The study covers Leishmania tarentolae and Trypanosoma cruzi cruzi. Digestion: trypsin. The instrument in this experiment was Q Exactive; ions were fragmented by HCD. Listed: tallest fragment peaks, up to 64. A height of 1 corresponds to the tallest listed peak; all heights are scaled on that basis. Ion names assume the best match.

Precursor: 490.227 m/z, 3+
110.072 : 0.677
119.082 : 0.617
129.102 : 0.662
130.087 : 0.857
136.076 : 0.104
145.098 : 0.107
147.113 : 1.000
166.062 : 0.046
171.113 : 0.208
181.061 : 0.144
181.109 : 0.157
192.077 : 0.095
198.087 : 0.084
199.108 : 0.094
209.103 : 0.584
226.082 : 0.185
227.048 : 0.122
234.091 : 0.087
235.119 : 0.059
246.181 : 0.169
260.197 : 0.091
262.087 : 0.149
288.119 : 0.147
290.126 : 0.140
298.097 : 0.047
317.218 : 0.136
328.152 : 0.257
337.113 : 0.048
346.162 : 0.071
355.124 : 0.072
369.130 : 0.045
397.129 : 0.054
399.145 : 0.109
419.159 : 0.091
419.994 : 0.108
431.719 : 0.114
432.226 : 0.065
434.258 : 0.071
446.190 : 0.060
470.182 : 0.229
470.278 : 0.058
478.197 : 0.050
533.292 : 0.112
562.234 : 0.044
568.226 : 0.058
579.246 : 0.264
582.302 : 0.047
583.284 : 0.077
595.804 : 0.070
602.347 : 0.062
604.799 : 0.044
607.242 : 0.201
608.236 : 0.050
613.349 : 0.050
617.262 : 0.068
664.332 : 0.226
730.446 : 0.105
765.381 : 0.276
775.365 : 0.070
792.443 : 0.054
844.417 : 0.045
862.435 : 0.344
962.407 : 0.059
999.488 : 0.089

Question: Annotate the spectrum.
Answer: y1 at 147.11, y1-NH3 at 130.09, imm H at 110.07, y1-H2O at 129.10, internal HA at 209.10, y8 at 862.44, y7 at 765.38, a5 at 579.25, b4 at 470.18, y6 at 664.33, internal AV at 171.11, b5 at 607.24, y2 at 246.18, internal HA-CO at 181.11, b2 at 262.09, internal SEA at 288.12, y3 at 317.22, y8²⁺ at 431.72, y5 at 533.29, b3 at 399.15, internal PT at 199.11, internal MSEA at 419.16, y9 at 999.49, a2 at 234.09, internal HAH at 346.16, internal PTMSEA at 617.26, internal HP at 235.12, internal C[+57.0215]H at 298.10, y8-H2O at 844.42

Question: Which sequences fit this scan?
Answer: TC[+57.0215]HAHPTMSEAVK (secure, 99%)

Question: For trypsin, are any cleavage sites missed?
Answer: No site was missed.